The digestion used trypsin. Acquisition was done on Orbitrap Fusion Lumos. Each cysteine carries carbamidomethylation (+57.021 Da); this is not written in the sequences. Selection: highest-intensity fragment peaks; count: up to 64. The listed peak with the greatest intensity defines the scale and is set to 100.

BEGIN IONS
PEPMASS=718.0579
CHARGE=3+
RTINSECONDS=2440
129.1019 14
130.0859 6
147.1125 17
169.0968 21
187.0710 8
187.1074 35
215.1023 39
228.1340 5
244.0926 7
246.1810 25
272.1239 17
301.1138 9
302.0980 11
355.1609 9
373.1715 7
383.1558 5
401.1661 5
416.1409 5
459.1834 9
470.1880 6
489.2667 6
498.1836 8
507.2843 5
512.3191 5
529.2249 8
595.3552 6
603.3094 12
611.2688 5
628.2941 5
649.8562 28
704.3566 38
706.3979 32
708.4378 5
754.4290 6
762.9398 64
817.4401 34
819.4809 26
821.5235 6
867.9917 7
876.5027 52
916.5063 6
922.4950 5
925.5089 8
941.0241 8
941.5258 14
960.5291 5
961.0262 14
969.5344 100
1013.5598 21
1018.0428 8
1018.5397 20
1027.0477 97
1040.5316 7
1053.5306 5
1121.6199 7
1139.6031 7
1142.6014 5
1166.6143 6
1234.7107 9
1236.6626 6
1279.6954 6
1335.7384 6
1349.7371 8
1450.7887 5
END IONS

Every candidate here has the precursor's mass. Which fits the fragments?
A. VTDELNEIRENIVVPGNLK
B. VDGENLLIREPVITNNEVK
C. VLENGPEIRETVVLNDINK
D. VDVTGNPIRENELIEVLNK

B: VDGENLLIREPVITNNEVK. b and y ions matched in the spectrum: 2 for A, 24 for B, 4 for C and 4 for D.

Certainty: near certain, 99%
What each peak is:
- 129.1019: y1-H2O
- 130.0859: y1-NH3
- 147.1125: y1
- 187.0710: int GE
- 187.1074: a2
- 215.1023: b2
- 228.1340: int NL
- 244.0926: int EN
- 246.1810: y2
- 272.1239: b3
- 301.1138: int GEN
- 302.0980: int DGE
- 373.1715: a4
- 383.1558: b4-H2O
- 401.1661: b4
- 416.1409: int DGEN
- 459.1834: int TNNE
- 489.2667: y4
- 498.1836: b5-NH3
- 507.2843: y9²⁺
- 512.3191: int LIRE
- 603.3094: y5
- 611.2688: b6-NH3
- 628.2941: b6
- 649.8562: y11²⁺
- 704.3566: y6
- 706.3979: y12²⁺
- 754.4290: y13-NH3²⁺
- 762.9398: y13²⁺
- 817.4401: y7
- 819.4809: y14²⁺
- 867.9917: y15-NH3²⁺
- 876.5027: y15²⁺
- 916.5063: y8
- 941.0241: y16²⁺
- 941.5258: y16²⁺ isotope
- 960.5291: y17-H2O²⁺
- 961.0262: y17-NH3²⁺
- 969.5344: y17²⁺
- 1013.5598: y9
- 1018.0428: y18-H2O²⁺
- 1018.5397: y18-NH3²⁺
- 1027.0477: y18²⁺
- 1139.6031: b10
- 1142.6014: y10
- 1236.6626: b11